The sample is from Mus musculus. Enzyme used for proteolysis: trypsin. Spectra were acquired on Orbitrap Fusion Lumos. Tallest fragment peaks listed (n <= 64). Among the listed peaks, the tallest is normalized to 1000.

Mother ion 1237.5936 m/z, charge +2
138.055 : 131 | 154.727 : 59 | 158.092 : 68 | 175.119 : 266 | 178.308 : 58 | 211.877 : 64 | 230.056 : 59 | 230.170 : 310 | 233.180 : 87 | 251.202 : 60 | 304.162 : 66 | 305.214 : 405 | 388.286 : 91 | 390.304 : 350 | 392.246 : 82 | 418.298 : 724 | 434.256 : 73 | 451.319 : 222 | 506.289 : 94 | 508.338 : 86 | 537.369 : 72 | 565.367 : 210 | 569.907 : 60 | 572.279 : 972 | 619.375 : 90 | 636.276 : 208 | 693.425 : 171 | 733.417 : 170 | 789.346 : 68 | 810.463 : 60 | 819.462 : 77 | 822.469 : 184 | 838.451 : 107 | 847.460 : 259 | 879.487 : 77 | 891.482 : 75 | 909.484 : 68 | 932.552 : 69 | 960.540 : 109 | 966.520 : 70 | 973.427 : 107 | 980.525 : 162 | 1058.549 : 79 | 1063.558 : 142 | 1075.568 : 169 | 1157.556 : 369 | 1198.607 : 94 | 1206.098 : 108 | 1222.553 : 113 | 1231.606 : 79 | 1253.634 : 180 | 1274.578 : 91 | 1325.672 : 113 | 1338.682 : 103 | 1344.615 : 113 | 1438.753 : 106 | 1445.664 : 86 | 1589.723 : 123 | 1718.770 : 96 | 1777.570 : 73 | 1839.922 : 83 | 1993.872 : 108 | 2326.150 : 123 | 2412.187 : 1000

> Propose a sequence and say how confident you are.
[+304.2071]-LFQEGSTADALGTGADGQM[+15.9949]ER, 99%

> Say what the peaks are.
175.119: y1 | 304.162: y2 | 636.276: y5 | 418.298: b1 | 565.367: b2 | 693.425: b3 | 822.469: b4 | 879.487: b5 | 966.520: b6 | 1253.634: b9 | 158.092: y1-NH3 | 572.279: y5-CH4SO | 973.427: y10-CH4SO | 1157.556: y12-CH4SO | 789.346: y16-H2O++ | 390.304: a1 | 537.369: a2 | 305.214: cleaved tag